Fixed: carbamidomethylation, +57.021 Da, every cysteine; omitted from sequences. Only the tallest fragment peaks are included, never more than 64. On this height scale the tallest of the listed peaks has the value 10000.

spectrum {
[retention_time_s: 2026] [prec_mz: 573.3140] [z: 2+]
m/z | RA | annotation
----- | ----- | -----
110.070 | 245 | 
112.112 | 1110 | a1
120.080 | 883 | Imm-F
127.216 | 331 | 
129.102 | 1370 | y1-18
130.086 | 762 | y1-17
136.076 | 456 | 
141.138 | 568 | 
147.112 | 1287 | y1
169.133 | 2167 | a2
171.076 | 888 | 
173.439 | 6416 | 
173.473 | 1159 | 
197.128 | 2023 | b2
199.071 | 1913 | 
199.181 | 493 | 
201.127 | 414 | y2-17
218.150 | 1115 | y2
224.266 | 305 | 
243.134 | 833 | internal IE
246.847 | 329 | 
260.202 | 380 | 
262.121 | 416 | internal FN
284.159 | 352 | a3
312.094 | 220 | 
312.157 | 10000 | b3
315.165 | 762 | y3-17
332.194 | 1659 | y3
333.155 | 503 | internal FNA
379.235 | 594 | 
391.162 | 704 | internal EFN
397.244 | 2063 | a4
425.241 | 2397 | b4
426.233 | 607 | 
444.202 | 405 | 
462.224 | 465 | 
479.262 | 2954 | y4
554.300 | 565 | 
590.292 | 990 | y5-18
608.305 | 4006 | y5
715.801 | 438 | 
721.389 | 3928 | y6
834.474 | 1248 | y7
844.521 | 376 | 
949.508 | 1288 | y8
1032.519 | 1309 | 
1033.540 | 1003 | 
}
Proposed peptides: {"[+26.0157]-IGDLIEFNAK": 0.90}
PTMs: an acetaldehyde adduct on the N-terminus
Error: +0.5 ppm
Cleavages seen: 8 of 9
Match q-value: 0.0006
Source protein: Signal recognition particle receptor FtsY (ftsY, D5RCM6)
Location: 316-325
Stretches of unproven order: I1-G2

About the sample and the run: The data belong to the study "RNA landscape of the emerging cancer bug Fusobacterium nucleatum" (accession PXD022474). The sample under study is from Fusobacterium nucleatum subsp. nucleatum ATCC 23726. Sample details: strain: ATCC 23726. Proteolysis was carried out with trypsin. Spectra were recorded on Orbitrap Fusion using HCD fragmentation.